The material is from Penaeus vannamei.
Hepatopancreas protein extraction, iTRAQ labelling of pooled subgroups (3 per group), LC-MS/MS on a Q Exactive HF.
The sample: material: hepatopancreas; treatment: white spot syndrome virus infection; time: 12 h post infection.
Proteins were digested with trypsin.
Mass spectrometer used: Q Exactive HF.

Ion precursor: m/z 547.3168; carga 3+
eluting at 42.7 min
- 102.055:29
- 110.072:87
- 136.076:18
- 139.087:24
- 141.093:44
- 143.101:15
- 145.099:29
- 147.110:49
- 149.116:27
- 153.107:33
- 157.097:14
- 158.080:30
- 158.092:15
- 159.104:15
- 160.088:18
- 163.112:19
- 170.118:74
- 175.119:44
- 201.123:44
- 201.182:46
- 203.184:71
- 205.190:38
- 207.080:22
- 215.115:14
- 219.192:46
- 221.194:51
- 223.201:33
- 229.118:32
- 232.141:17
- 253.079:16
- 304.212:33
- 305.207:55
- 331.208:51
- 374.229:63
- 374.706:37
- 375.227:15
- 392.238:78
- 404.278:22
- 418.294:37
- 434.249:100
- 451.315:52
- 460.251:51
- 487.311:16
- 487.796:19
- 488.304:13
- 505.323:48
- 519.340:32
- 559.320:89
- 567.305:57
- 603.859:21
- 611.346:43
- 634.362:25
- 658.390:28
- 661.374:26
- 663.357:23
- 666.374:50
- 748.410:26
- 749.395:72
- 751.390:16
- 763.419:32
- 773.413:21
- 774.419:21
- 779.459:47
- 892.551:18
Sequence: [+304.2054]-FDVLIHC[+57.0215]K[+304.2054]
Probability correct: 50%
Next best: [+304.2054]-FDVLLHC[+57.0215]K[+304.2054] - 50%
Leucine and isoleucine cannot be told apart here.
Fragment matches for the first candidate: 110.072 = imm(H), 567.305 = b2+, 451.315 = y1+, 666.374 = b3+, 779.459 = b4+, 611.346 = y2+, 374.706 = y3++, 748.410 = y3+, 487.796 = y5++, 892.551 = b5+